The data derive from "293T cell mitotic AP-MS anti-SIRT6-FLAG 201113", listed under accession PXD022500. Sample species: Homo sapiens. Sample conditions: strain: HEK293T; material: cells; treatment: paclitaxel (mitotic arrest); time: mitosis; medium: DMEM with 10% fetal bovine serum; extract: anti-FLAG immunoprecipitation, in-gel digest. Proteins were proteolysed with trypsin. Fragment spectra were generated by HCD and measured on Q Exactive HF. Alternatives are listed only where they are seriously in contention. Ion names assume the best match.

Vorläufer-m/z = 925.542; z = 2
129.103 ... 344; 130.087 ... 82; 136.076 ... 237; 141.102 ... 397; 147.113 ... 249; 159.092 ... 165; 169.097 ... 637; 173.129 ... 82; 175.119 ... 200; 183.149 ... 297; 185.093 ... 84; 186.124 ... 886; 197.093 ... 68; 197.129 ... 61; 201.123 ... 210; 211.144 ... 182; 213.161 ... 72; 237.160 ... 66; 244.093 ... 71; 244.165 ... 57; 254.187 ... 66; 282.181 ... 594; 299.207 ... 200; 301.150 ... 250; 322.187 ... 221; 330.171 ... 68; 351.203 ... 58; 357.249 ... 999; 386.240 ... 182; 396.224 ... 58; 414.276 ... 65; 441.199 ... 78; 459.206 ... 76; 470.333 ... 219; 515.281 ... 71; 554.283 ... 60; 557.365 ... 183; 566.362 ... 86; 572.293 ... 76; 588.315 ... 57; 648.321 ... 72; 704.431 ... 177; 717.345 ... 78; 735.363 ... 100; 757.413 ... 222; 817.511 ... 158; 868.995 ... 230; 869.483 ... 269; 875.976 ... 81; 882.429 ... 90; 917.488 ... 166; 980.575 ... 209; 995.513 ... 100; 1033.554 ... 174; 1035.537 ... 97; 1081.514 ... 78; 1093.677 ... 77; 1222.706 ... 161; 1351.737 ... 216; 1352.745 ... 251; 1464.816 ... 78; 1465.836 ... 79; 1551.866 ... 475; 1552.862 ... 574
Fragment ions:
* 147.113 = y1+ +K
* 357.249 = y3+ +PI
* 470.333 = y4+ +L
* 557.365 = y5+ +S
* 704.431 = y6+ +F
* 817.511 = y7+ +L
* 980.575 = y8+ +Y
* 1222.706 = y10+ +EI
* 1351.737 = y11+ +E
* 1551.866 = y13+ +SL
* 868.995 = y14++ +K(cam)
* 299.207 = b2+ +IK(cam)
* 386.240 = b3+ +S
* 757.413 = b6+ +LEE
* 1033.554 = b8+ +IY
* 129.103 = y1-H2O+
* 130.087 = y1-NH3+
* 282.181 = b2-NH3+
* 173.129 = internal-SL-CO
* 183.149 = internal-LP-CO
* 201.123 = internal-SL
* 211.144 = internal-LP
* 459.206 = internal-SLEE
* 515.281 = internal-K(cam)SLE
* 136.076 = immonium Y
* 1352.745 = y11+ isotope
* 1552.862 = y13+ isotope
Ranked matches:
1. IK(cam)SLEEIYLFSLPIK (likely, 70%)